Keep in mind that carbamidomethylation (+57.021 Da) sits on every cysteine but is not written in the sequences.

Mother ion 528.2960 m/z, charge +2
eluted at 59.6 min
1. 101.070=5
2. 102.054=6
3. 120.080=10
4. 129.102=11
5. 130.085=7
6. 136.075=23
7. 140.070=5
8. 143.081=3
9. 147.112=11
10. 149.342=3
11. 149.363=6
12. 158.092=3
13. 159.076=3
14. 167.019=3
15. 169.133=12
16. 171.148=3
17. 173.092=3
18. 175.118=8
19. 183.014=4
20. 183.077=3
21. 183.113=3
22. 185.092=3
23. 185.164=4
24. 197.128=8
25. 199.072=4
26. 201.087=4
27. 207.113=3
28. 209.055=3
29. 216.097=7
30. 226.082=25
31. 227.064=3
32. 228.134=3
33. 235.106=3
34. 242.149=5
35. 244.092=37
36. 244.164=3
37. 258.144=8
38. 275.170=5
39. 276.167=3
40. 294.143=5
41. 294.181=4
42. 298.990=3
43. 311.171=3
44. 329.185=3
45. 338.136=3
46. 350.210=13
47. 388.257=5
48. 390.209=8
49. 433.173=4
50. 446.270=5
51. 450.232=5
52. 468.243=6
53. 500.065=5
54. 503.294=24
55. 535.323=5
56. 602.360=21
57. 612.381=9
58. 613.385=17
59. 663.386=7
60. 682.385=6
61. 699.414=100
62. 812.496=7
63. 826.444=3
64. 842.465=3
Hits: {"ENLPVLNTR": 0.99}
Molecular formula: C45H78N14O15; Theoretical neutral mass: 1054.5771 Da; Mass error: +0.3 ppm; Backbone bonds with an ion: 7 of 8; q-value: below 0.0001; Taxon: Homo sapiens; Observed mass: 1054.577 Da; Stretches of unproven order: E1-N2
Assigned peaks:
1. 101.070=5 "none"
2. 102.054=6 "a1"
3. 120.080=10 "none"
4. 129.102=11 "none"
5. 130.085=7 "none"
6. 136.075=23 "none"
7. 140.070=5 "none"
8. 143.081=3 "none"
9. 147.112=11 "none"
10. 149.342=3 "none"
11. 149.363=6 "none"
12. 158.092=3 "y1-NH3"
13. 159.076=3 "none"
14. 167.019=3 "none"
15. 169.133=12 "internal PV-CO"
16. 171.148=3 "none"
17. 173.092=3 "none"
18. 175.118=8 "y1"
19. 183.014=4 "none"
20. 183.077=3 "none"
21. 183.113=3 "none"
22. 185.092=3 "none"
23. 185.164=4 "none"
24. 197.128=8 "internal PV"
25. 199.072=4 "none"
26. 201.087=4 "none"
27. 207.113=3 "none"
28. 209.055=3 "none"
29. 216.097=7 "a2"
30. 226.082=25 "b2-H2O"
31. 227.064=3 "b2-NH3"
32. 228.134=3 "internal NL"
33. 235.106=3 "none"
34. 242.149=5 "none"
35. 244.092=37 "b2"
36. 244.164=3 "none"
37. 258.144=8 "none"
38. 275.170=5 "none"
39. 276.167=3 "y2"
40. 294.143=5 "none"
41. 294.181=4 "none"
42. 298.990=3 "none"
43. 311.171=3 "none"
44. 329.185=3 "a3"
45. 338.136=3 "none"
46. 350.210=13 "y6++"
47. 388.257=5 "none"
48. 390.209=8 "y3"
49. 433.173=4 "none"
50. 446.270=5 "none"
51. 450.232=5 "none"
52. 468.243=6 "none"
53. 500.065=5 "none"
54. 503.294=24 "y4"
55. 535.323=5 "none"
56. 602.360=21 "y5"
57. 612.381=9 "none"
58. 613.385=17 "none"
59. 663.386=7 "none"
60. 682.385=6 "y6-NH3"
61. 699.414=100 "y6"
62. 812.496=7 "y7"
63. 826.444=3 "none"
64. 842.465=3 "none"

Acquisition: The sample was obtained from Homo sapiens. Experimental condition: strain: OSU-CLL; material: cells; treatment: alkyne-tagged analog 19; time: 2 h; extract: click-chemistry biotin azide streptavidin pull-down, tryptic digest. Protease for the digest: trypsin. Fragment spectra were generated by HCD and measured on Orbitrap Fusion Lumos.